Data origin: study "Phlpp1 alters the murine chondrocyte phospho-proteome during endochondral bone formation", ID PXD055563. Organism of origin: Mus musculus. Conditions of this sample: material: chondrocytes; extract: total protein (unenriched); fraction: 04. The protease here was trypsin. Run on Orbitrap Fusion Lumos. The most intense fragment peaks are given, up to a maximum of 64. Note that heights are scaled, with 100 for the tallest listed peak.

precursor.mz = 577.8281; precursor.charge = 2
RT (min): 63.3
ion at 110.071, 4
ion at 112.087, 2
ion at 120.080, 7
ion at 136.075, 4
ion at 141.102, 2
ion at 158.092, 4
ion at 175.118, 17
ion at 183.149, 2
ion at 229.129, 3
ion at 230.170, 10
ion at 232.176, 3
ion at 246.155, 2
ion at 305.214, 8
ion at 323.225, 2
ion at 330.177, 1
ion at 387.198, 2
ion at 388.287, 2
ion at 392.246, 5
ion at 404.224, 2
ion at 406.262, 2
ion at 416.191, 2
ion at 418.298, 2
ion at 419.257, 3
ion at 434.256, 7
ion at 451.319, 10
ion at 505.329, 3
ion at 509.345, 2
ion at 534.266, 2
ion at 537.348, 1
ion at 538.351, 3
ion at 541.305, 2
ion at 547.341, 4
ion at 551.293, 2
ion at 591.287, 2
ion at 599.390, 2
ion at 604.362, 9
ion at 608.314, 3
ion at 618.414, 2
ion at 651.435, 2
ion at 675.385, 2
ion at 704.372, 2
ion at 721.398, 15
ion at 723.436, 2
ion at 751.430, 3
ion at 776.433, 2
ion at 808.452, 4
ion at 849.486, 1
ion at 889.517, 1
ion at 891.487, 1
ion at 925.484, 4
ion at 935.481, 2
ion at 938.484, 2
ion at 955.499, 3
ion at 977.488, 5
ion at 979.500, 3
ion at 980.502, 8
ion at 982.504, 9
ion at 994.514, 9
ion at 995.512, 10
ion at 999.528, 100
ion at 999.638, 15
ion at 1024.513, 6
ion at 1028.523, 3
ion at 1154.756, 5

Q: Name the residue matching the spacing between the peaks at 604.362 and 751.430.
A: Delta = 147.068; match: phenylalanine (F) (residue mass 147.068).

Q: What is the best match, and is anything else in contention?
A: [TMTpro]-ELGFGTAR
Estimated confidence: very high, 99%

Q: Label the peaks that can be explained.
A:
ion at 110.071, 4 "?"
ion at 112.087, 2 "immonium R-NH3"
ion at 120.080, 7 "immonium F"
ion at 136.075, 4 "?"
ion at 141.102, 2 "?"
ion at 158.092, 4 "y1-NH3"
ion at 175.118, 17 "y1"
ion at 183.149, 2 "?"
ion at 229.129, 3 "y2-NH3"
ion at 230.170, 10 "?"
ion at 232.176, 3 "?"
ion at 246.155, 2 "y2"
ion at 305.214, 8 "whole tag"
ion at 323.225, 2 "?"
ion at 330.177, 1 "y3-NH3"
ion at 387.198, 2 "y4-NH3"
ion at 388.287, 2 "?"
ion at 392.246, 5 "?"
ion at 404.224, 2 "y4"
ion at 406.262, 2 "a1"
ion at 416.191, 2 "?"
ion at 418.298, 2 "?"
ion at 419.257, 3 "?"
ion at 434.256, 7 "b1"
ion at 451.319, 10 "?"
ion at 505.329, 3 "?"
ion at 509.345, 2 "?"
ion at 534.266, 2 "y5-NH3"
ion at 537.348, 1 "?"
ion at 538.351, 3 "?"
ion at 541.305, 2 "?"
ion at 547.341, 4 "b2"
ion at 551.293, 2 "y5"
ion at 591.287, 2 "y6-NH3"
ion at 599.390, 2 "?"
ion at 604.362, 9 "b3"
ion at 608.314, 3 "y6"
ion at 618.414, 2 "?"
ion at 651.435, 2 "?"
ion at 675.385, 2 "?"
ion at 704.372, 2 "y7-NH3"
ion at 721.398, 15 "y7"
ion at 723.436, 2 "a4"
ion at 751.430, 3 "b4"
ion at 776.433, 2 "?"
ion at 808.452, 4 "b5"
ion at 849.486, 1 "?"
ion at 889.517, 1 "?"
ion at 891.487, 1 "b6-H2O"
ion at 925.484, 4 "?"
ion at 935.481, 2 "?"
ion at 938.484, 2 "?"
ion at 955.499, 3 "?"
ion at 977.488, 5 "?"
ion at 979.500, 3 "?"
ion at 980.502, 8 "?"
ion at 982.504, 9 "?"
ion at 994.514, 9 "?"
ion at 995.512, 10 "?"
ion at 999.528, 100 "?"
ion at 999.638, 15 "?"
ion at 1024.513, 6 "?"
ion at 1028.523, 3 "?"
ion at 1154.756, 5 "?"